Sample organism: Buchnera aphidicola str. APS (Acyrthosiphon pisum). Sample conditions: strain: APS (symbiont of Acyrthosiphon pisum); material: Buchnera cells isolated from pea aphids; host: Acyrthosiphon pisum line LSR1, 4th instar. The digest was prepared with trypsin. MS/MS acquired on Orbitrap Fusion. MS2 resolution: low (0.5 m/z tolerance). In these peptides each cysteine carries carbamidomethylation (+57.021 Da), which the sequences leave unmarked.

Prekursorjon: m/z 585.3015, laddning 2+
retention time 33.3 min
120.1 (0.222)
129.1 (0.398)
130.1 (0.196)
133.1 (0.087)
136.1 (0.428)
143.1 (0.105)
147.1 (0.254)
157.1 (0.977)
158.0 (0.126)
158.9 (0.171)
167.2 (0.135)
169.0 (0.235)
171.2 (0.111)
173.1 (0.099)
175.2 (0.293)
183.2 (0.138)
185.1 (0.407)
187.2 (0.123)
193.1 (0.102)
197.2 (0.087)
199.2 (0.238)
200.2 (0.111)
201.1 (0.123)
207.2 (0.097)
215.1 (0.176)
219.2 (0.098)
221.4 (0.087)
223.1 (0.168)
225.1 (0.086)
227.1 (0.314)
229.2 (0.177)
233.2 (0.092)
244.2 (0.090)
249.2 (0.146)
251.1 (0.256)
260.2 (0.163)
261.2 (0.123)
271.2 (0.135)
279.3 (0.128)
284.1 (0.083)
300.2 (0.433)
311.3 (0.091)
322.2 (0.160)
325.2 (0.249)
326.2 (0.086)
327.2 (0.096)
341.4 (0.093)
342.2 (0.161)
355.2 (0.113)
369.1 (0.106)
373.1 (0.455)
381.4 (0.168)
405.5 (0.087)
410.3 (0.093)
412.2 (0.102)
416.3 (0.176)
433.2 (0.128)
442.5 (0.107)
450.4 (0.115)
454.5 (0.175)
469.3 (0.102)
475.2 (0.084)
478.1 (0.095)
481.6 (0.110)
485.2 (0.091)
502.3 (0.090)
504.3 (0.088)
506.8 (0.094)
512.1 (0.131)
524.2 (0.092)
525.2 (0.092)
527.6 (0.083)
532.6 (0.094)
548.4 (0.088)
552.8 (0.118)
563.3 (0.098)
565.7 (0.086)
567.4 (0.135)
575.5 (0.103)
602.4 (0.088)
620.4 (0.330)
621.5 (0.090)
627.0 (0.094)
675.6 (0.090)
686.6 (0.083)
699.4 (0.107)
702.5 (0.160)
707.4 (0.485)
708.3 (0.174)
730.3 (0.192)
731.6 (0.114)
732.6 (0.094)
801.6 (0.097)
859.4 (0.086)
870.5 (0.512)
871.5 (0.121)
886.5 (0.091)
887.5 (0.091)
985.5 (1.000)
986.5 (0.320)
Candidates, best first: {"AIDYSGIQFR": "99%"}
Mods: none; Molecular formula: C53H80N14O16; Precursor error: +0.7 ppm; Explained intensity: 37%; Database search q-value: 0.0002; From protein: tRNA uridine 5-carboxymethylaminomethyl modification enzyme MnmG (mnmG, P57117)
Ions assigned: 120.1 -> imm. F, 136.1 -> imm. Y, 157.1 -> a2 or y1-H2O, 167.2 -> b2-H2O, 175.2 -> y1, 185.1 -> b2, 300.2 -> b3, 322.2 -> y2, 450.4 -> y3, 563.3 -> y4, 620.4 -> y5, 621.5 -> y5 isotope, 707.4 -> y6, 708.3 -> y6 isotope, 870.5 -> y7, 871.5 -> y7 isotope, 985.5 -> y8, 986.5 -> y8 isotope